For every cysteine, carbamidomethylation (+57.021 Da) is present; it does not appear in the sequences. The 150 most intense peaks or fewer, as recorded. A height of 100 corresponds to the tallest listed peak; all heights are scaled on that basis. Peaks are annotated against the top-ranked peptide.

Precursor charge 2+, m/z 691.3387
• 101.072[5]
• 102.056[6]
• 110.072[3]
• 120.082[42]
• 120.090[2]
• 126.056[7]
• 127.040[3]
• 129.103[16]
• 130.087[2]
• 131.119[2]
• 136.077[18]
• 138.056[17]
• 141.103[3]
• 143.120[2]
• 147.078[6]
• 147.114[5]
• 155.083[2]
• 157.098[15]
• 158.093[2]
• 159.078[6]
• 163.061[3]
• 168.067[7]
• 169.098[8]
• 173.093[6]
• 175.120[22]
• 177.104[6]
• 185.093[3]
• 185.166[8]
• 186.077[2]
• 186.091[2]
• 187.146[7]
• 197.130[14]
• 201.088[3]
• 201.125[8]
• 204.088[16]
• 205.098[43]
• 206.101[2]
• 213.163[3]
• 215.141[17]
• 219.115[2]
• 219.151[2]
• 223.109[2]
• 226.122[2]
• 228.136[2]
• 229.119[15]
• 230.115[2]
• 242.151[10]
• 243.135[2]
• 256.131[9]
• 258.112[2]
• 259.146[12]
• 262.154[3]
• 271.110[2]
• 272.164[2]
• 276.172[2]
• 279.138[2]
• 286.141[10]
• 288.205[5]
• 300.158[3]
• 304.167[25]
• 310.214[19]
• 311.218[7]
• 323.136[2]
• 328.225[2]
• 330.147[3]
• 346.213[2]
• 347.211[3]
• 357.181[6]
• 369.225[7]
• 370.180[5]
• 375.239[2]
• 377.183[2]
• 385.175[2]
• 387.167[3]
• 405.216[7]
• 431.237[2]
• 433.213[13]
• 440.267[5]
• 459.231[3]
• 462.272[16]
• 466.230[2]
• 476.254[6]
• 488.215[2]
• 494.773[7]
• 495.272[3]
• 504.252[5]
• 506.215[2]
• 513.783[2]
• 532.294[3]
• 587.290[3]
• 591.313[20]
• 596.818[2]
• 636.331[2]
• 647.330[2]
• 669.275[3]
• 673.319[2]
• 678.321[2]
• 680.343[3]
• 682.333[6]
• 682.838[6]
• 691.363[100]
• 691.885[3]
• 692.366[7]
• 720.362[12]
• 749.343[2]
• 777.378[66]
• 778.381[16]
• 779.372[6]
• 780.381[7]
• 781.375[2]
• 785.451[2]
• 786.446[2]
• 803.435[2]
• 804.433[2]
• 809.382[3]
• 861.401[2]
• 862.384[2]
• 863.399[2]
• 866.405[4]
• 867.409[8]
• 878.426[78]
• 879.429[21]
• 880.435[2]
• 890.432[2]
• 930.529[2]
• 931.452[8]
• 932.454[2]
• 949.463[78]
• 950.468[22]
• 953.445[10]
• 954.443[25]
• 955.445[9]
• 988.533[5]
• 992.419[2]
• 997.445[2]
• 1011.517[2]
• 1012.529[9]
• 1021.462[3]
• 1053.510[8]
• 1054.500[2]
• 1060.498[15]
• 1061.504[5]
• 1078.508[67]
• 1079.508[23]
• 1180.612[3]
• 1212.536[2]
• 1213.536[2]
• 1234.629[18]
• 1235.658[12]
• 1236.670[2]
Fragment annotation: imm E = 102.06; imm F = 120.08; internal-GV-CO = 129.10; internal-AT-H2O = 155.08; internal-GV = 157.10; y1-NH3 = 158.09; internal-TG = 159.08; internal-AT = 173.09; y1 = 175.12; a2 = 177.10; internal-EA = 201.09; internal-SI = 201.13; b2 = 205.10; b2 isotope = 206.10; internal-VE = 229.12; internal-ATG = 230.12; a3 = 276.17; internal-GVE = 286.14; y2 = 288.21; internal-VEA = 300.16; b3 = 304.17; internal-GVEA = 357.18; y3 = 375.24; a4 = 405.22; b4 = 433.21; y4 = 462.27; y9-H2O++ = 466.23; a5 = 476.25; b5 = 504.25; b6-H2O = 587.29; y5 = 591.31; precursor-H2O++ = 682.33; precursor-H2O++ isotope = 682.84; y6 = 720.36; y7 = 777.38; y7 isotope = 778.38; y8-NH3 = 861.40; y8 = 878.43; y8 isotope = 879.43; y8 2nd isotope = 880.44; y9-H2O = 931.45; y9-H2O isotope = 932.45; y9 = 949.46; y9 isotope = 950.47; y10-H2O = 1060.50; y10-H2O isotope = 1061.50; y10 = 1078.51; y10 isotope = 1079.51
Putative peptide: FGVEATGEESSIR (secure)
Mods: none; Elemental formula: C58H92N16O23; Cleavages seen: 11 of 12; Protein: NADPH--cytochrome P450 reductase (POR, P16435); Protein positions: 231-243; Observed mass: 1380.663 Da

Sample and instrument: Sample from Homo sapiens. Recorded for this sample: method: Q Exactive, LC-MS/MS. Acquired with HCD fragmentation.